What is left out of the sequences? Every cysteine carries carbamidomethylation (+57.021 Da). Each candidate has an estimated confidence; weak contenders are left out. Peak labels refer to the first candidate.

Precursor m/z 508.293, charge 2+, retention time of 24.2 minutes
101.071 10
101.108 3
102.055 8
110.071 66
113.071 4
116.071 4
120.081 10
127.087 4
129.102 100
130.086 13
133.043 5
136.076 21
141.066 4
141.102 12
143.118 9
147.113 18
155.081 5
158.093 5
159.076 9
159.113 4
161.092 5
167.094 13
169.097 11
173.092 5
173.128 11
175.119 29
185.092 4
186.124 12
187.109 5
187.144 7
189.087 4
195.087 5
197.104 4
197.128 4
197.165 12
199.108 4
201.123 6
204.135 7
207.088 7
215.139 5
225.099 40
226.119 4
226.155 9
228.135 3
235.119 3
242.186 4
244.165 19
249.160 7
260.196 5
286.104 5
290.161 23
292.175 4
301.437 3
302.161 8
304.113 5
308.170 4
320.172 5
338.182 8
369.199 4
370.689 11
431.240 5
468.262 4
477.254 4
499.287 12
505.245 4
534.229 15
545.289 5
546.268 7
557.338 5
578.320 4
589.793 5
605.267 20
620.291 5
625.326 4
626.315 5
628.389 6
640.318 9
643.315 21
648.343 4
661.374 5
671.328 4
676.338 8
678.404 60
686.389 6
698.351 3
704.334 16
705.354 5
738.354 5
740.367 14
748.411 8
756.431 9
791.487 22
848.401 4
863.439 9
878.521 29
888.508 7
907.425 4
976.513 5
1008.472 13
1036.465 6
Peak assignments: 175.119: y1 +R, 369.199: y3 +GH, 678.404: y6 +PLV, 791.487: y7 +L, 878.521: y8 +S, 225.099: b2 +HS, 338.182: b3 +L, 158.093: y1-NH3, 661.374: y6-NH3, 207.088: b2-H2O, 320.172: b3-H2O, 197.104: a2, 499.287: p-H2O++, 110.071: H immonium
Proposed sequence: HSLPLVGHR - 99%
PTMs: none; Chemical formula: C45H74N16O11; Calculated mass: 1014.5723 Da; Intensity explained: 29%; Bond coverage: 5 of 8; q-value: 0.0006; Source protein: Protein disulfide-isomerase (PDIA4, F6WGL8); Protein positions: 995-1003; Taxon: Equus caballus; Observed mass: 1014.571 Da; Order not fixed by the main ion series: P4-V6, G7-H8

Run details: Organism: Equus caballus. Recorded for this sample: material: embryo (conceptus). Proteins were digested with trypsin. Fragmentation: HCD; instrument: Q Exactive HF.